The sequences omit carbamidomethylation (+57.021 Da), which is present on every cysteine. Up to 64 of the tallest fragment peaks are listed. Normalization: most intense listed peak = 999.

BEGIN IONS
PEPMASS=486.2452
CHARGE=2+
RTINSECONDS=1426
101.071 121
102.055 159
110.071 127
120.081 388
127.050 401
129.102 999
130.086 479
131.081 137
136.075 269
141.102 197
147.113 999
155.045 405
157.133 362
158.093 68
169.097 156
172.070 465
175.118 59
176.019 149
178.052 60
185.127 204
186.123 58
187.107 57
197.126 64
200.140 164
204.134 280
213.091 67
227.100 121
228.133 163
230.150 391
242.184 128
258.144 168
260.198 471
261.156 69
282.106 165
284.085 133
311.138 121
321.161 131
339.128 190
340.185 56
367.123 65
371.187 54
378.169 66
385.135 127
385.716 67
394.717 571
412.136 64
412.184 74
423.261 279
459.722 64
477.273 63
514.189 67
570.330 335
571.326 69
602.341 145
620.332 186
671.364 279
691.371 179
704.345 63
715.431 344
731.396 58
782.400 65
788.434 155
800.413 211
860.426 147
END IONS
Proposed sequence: GNETFYIK (secure)
Modifications: none
Monoisotopic mass: 970.4760 Da
Intensity explained: 47%
Observed mass: 970.476 Da
Residues whose order the peaks leave open: G1-N2
Ion assignments: immonium E 102.055; immonium F 120.081; y1-18 129.102; y1-17 130.086; immonium Y 136.075; y1 147.113; b2-17 155.045; b2 172.070; y2 260.198; b3-17 284.085; internal ETF 378.169; b4-17 385.135; y3 423.261; y4 570.330; y5 671.364; y6-18 782.400; y6 800.413

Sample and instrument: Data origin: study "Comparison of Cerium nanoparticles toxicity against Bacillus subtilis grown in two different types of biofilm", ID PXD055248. The sample was obtained from Bacillus subtilis. Sample conditions: strain: NCIB3610. Cleaved with trypsin. Instrument of acquisition: Q Exactive.